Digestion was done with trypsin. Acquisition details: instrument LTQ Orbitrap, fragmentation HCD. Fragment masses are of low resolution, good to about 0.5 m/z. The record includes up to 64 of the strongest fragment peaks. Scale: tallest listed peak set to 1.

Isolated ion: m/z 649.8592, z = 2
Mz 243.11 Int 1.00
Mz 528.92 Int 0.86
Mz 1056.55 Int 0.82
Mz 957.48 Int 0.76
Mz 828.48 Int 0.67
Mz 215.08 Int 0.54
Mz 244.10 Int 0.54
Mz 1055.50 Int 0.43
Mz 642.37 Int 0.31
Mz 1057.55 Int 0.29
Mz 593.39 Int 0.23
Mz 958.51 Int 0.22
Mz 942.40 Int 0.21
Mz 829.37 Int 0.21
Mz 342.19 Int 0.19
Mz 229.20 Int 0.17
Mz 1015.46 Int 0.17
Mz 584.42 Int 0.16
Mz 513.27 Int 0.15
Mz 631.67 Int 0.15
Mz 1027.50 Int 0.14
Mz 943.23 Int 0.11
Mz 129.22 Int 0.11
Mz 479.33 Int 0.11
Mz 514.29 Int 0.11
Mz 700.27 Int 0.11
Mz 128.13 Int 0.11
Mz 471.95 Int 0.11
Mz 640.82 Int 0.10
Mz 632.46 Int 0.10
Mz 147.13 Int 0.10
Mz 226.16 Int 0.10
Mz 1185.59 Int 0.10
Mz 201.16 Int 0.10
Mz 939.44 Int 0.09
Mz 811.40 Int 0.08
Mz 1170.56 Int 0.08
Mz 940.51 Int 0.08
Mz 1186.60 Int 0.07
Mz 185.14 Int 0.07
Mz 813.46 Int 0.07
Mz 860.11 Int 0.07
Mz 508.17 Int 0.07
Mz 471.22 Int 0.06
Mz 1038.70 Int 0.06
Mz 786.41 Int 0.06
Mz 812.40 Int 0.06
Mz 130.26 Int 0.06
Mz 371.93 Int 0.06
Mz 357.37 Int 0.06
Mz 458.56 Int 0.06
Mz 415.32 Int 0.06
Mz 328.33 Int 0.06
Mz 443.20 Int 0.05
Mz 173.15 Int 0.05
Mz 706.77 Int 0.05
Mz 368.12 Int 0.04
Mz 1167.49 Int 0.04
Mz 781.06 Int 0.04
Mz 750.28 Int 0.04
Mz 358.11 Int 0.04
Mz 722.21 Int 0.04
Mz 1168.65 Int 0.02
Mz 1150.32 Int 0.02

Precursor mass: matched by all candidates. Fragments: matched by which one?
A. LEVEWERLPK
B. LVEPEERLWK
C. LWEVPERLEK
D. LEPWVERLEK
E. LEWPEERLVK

A
Matched b and y ions per candidate: 19 for A, 7 for B, 3 for C, 6 for D and 8 for E.

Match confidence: 99%
Matched peaks: {"147.13": "y1", "215.08": "a2", "226.16": "y2-H2O", "243.11": "b2", "342.19": "b3", "357.37": "y3", "443.20": "a4", "471.22": "b4", "471.95": "b7++", "479.33": "y7++", "513.27": "y4", "528.92": "y8++", "584.42": "y9-H2O++", "593.39": "y9++", "640.82": "parent-H2O++", "642.37": "y5", "786.41": "b6", "811.40": "y6-NH3", "828.48": "y6", "829.37": "y6 iso1", "939.44": "y7-H2O", "942.40": "b7", "943.23": "b7 iso1", "957.48": "y7", "958.51": "y7 iso1", "1027.50": "a8", "1055.50": "b8", "1056.55": "y8", "1057.55": "y8 iso1", "1167.49": "y9-H2O", "1185.59": "y9", "1186.60": "y9 iso1"}